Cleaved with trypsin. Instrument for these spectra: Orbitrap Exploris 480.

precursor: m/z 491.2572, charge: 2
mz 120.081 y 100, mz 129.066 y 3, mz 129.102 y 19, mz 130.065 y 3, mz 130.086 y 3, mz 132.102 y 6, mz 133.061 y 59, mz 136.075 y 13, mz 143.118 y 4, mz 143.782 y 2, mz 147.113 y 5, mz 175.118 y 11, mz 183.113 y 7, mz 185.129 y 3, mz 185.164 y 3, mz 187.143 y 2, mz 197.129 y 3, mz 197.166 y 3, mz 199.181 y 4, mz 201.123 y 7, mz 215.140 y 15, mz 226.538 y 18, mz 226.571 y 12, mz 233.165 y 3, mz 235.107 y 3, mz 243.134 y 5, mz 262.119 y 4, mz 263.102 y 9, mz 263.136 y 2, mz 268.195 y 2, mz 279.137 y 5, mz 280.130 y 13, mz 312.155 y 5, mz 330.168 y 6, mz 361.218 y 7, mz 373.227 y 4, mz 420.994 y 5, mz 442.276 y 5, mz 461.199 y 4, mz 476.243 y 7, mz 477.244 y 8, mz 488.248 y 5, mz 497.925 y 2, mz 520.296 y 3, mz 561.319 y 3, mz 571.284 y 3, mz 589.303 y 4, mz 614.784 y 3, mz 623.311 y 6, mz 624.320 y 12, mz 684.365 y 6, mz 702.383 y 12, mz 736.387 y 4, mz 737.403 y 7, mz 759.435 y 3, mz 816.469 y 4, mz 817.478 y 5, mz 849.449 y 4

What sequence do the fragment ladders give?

The 2+ precursor at m/z 491.2572 corresponds to a neutral mass of 980.500 Da.

The b ladder begins at 1.007 (a proton) and is read from the N-terminus:
b 373.227: +372.220 = an unresolved gap
b 488.248: +115.021 = D
b 589.303: +101.055 = T
b 702.383: +113.080 = L/I
b 849.449: +147.066 = F
Remaining mass between the last b ion and MH+ - H2O: 114.05 = N

That gives (372.220 Da)DTLFN; these steps do not settle the rest. L = Leu or Ile.

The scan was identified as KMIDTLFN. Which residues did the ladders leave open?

372.220: KMI, 372.220 by calculation
Its calculated mass is 980.500 Da, and the precursor gives 980.500.

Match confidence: 98%
Fragment assignments: immonium F 120.081, y1 133.061, internal TL-CO 187.143, internal TL-H2O 197.129, internal TL 215.140, y2-H2O 262.119, y2-NH3 263.102, y2 280.130, internal IDT-H2O 312.155, internal IDT 330.168, b3 373.227, y4-H2O 476.243, y4-NH3 477.244, b4 488.248, b5-H2O 571.284, b5 589.303, b6-H2O 684.365, b6 702.383, b7 849.449